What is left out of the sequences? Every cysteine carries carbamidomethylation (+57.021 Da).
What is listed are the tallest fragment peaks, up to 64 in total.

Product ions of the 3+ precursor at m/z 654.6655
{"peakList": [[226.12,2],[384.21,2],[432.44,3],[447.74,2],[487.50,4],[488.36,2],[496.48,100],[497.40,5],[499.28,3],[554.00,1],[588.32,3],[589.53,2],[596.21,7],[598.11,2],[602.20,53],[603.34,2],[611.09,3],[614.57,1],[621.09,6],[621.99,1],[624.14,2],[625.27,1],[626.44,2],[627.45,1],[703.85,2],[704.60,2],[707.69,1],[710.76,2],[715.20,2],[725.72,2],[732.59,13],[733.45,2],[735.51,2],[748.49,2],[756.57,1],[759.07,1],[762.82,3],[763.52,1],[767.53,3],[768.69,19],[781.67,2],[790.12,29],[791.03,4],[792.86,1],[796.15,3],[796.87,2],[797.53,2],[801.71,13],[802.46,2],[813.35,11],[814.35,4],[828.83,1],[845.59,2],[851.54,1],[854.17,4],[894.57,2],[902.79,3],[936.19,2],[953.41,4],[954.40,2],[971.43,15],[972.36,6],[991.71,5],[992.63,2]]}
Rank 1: TGPQN(+0.98)GWNDPPALNRVPK, probability 95%
PTMs: deamidation on N5
Matched intensity: 66%
Bond coverage: 6 of 17
Organism: Homo sapiens
Precursor neutral mass: 1960.975 Da
Residues the ladder does not order: T1-G2, N5-W7, N8-D9, P11-K18
Peak identities:
447.74 y8^2
991.71 y9
496.48 y9^2
611.09 y11^2
790.12 y14^2
854.17 y15^2
902.79 y16^2
602.20 y16^3
384.21 b4
971.43 b9
953.41 b9-18
801.71 b15-18^2
732.59 y13^2 or b14^2
954.40 b9-18 M+1
972.36 b9 M+1
992.63 y9 M+1

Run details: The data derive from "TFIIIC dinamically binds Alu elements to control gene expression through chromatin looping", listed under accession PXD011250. The analysed material came from Homo sapiens. Conditions of this sample: extract: chromatin immunoprecipitation, on-bead tryptic digest. The digesting enzyme was trypsin. These are CID spectra acquired on LTQ Orbitrap Velos. MS2 resolution: low (0.5 m/z tolerance).